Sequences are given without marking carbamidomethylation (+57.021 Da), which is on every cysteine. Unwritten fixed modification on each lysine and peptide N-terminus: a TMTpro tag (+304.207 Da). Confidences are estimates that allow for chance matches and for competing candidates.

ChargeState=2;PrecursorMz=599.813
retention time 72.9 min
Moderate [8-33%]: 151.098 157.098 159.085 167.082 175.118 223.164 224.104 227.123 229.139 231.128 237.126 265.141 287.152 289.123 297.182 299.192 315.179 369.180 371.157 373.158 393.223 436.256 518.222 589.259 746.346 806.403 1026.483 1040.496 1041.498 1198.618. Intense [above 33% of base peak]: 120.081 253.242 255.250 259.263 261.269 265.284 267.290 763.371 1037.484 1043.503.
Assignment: MPSGEFAR
Estimated probability: 90%
Chemical formula: C46[13C]7H84N12[15N]2O15S; Calculated mass: 1197.6137 Da; Matched intensity: 19%; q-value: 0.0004; Neutral mass: 1197.611 Da; Order not fixed by the main ion series: P2-E5, F6-A7
What each peak is:
- immonium F, 120.081
- y1, 175.118
- y3, 393.223
- b1, 436.256
- y7-NH3, 746.346
- y7, 763.371
- b5, 806.403
- prec, 1198.618

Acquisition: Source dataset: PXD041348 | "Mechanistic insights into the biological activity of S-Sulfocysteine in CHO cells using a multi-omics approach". The sample comes from Cricetulus griseus. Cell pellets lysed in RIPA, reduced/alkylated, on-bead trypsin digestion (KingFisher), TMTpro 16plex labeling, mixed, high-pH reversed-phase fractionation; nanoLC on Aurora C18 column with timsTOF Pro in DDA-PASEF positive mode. Conditions of this sample: run type: fraction series; strain: CHO-K1 GS; material: cells; extract: tryptic peptides, high pH reversed-phase fraction; fraction: fraction 2. The proteins had been digested by trypsin. Instrument of acquisition: timsTOF Pro.